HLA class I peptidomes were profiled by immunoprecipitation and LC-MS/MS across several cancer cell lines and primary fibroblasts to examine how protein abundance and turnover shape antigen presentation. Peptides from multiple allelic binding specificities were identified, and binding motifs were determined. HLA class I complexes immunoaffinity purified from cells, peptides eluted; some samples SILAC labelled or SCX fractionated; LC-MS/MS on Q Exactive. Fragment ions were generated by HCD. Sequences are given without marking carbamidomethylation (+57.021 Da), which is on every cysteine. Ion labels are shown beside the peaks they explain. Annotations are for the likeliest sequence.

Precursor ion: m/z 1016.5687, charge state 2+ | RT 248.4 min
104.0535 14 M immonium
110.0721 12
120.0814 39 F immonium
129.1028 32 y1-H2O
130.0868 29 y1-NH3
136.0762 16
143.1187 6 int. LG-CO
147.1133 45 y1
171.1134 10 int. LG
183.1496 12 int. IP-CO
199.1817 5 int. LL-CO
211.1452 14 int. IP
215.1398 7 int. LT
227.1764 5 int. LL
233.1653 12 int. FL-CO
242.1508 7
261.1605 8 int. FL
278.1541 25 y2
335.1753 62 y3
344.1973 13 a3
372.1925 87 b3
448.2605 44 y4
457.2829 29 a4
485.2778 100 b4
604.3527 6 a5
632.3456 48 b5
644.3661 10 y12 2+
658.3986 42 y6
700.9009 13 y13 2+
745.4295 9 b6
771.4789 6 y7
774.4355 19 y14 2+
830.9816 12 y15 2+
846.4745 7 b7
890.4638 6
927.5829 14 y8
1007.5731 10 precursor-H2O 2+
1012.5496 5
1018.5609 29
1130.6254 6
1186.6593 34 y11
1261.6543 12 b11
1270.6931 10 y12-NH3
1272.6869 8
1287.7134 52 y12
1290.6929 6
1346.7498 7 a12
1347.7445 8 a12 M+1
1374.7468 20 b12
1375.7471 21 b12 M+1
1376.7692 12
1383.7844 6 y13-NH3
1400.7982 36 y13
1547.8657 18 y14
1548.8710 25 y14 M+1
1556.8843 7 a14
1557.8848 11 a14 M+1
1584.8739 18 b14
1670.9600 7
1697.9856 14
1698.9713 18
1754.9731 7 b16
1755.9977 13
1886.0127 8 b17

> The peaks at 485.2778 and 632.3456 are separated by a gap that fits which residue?
Gap 147.0678: phenylalanine (F), residue mass 147.0684.

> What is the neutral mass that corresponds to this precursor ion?
Evaluating 2 × (m/z − 1.00728) gives 2031.123 Da.

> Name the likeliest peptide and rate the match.
* [Gln->pyro-Glu]-QFLLFLTGSDRIPILGMK | 99%

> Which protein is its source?
Probable E3 ubiquitin-protein ligase HERC4 (HERC4, Q5GLZ8), residues 986 to 1003.

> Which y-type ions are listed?
y1, y2, y3, y4, y6, y7, y8, y11, y12, y13, y14 and y15.